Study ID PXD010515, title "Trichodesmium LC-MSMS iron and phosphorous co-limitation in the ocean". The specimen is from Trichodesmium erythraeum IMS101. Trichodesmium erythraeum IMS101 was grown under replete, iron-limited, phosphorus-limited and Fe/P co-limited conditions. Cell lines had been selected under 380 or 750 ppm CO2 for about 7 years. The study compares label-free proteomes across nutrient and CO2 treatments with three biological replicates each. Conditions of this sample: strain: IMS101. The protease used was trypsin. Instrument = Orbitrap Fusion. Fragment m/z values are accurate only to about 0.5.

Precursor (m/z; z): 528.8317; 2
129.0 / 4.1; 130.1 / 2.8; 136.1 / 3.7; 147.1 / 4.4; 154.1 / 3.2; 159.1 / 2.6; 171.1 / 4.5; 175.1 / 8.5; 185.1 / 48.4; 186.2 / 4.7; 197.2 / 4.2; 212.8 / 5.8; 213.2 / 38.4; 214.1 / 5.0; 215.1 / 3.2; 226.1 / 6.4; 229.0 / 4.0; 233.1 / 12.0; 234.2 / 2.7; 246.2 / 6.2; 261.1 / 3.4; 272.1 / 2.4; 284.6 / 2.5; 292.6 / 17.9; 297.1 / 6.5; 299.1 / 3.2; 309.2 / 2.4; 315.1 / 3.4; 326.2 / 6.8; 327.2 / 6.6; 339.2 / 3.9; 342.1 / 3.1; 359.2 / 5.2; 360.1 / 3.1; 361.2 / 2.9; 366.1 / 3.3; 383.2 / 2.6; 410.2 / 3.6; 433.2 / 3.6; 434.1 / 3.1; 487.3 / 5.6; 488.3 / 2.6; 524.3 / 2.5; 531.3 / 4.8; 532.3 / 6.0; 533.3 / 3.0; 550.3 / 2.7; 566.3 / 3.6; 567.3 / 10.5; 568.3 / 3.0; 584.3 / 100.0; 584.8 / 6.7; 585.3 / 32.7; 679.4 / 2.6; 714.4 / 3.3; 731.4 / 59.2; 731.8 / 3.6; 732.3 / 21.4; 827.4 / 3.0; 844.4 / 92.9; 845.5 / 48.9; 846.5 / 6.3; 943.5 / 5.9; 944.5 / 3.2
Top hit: LVIFPQALR
Est. probability: 0.98
Chemical formula: C51H85N13O11
Theoretical neutral mass: 1055.6492 Da
Error: -0.3 ppm
Cleavages seen: 7 of 8
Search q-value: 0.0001
Taxon: Trichodesmium erythraeum
Observed mass: 1055.649 Da
Residues whose order the peaks leave open: A7-L8
Explained peaks: {"y1": 175.1, "a2": 185.1, "b2": 213.2, "y5++": 292.6, "b3": 326.2, "y3": 359.2, "y4": 487.3, "y5-H2O": 566.3, "y5-NH3": 567.3, "y5-NH3 isotope": 568.3, "y5": 584.3, "y6-NH3": 714.4, "y6": 731.4, "y7-NH3": 827.4, "y7": 844.4, "y7 isotope": 845.5, "y8": 943.5, "y8 isotope": 944.5}